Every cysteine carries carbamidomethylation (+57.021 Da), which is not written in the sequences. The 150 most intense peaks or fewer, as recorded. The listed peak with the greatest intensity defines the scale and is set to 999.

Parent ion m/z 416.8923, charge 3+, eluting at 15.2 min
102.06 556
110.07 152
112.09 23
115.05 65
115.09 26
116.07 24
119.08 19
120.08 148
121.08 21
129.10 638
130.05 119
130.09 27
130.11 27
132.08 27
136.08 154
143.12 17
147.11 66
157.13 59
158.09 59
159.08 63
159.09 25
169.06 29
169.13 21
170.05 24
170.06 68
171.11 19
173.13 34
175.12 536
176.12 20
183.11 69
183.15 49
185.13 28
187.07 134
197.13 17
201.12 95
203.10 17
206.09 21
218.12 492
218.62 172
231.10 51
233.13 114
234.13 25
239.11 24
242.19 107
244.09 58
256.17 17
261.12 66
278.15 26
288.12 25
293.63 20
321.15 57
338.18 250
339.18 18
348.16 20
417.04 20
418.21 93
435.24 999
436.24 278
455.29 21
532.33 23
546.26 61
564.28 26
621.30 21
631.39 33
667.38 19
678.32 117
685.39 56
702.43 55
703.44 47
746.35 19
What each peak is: {"175.12": "y1 +R", "338.18": "y2 +Y", "435.24": "y3 +P", "218.12": "y3++", "564.28": "y4 +E", "621.30": "y5 +G", "678.32": "y6 +G", "242.19": "b2 +LK", "685.39": "b7", "158.09": "y1-NH3", "321.15": "y2-NH3", "546.26": "y4-H2O", "667.38": "b7-H2O", "115.05": "internal GG", "159.08": "internal EG-CO", "169.06": "internal EG-H2O", "173.13": "internal VT-CO", "183.11": "internal VT-H2O", "187.07": "internal EG", "201.12": "internal VT", "203.10": "internal TE-CO", "231.10": "internal TE", "233.13": "internal PY-CO", "244.09": "internal EGG", "261.12": "internal PY", "288.12": "internal TEG", "102.06": "imm E", "112.09": "imm R-NH3", "136.08": "imm Y", "176.12": "y1 iso1", "218.62": "y3++ iso1", "234.13": "internal PY-CO iso1", "436.24": "y3 iso1"}
Candidate: LKVTEGGEPYR
Probability: 0.98
Modified residues: none | Precursor error: +3.3 ppm | Bonds covered: 7 of 10 | From protein: Neutral alpha-glucosidase AB (GANAB, Q14697) | Location: 268-278 | Measured neutral mass: 1247.655 Da | Stretches of unproven order: L1-K2, V3-E5

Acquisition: Organism of origin: Homo sapiens. Sample conditions: strain: 5-8F nasopharyngeal carcinoma cell line; material: cell lysate; health: nasopharyngeal carcinoma; extract: anti-EphA2 co-immunoprecipitate, SDS-PAGE in-gel tryptic digest. Digest: trypsin. The instrument in this experiment was Q Exactive; ions were fragmented by HCD.